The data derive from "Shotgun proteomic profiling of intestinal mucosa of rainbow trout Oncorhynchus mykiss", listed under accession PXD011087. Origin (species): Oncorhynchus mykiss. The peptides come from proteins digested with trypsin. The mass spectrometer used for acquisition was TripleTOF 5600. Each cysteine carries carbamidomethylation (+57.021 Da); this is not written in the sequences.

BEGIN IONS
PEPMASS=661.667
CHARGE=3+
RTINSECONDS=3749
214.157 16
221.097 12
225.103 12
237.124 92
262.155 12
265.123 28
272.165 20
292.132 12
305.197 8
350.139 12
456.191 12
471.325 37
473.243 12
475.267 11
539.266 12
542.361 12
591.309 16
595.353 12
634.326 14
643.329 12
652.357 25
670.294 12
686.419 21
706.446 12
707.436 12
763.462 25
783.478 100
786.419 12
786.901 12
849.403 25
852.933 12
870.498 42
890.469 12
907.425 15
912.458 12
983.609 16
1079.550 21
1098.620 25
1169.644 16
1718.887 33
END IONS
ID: TYFSEWADLSPGSAPVKK, high
Modified residues: none; Calculated mass: 1981.9785 Da; Intensity explained: 50%; Bond coverage: 9 of 17; Order not shown by the fragments: T1-Y2, S4-W6, D8-L9, G12-S13, P15-K18
Fragment ions: y4 471.325, y5 542.361, y7 686.419, y8 783.478, y9 870.498, y11 1098.620, y12 1169.644, y15 2+ 786.419, y16 1718.887, b2 265.123, a2 237.124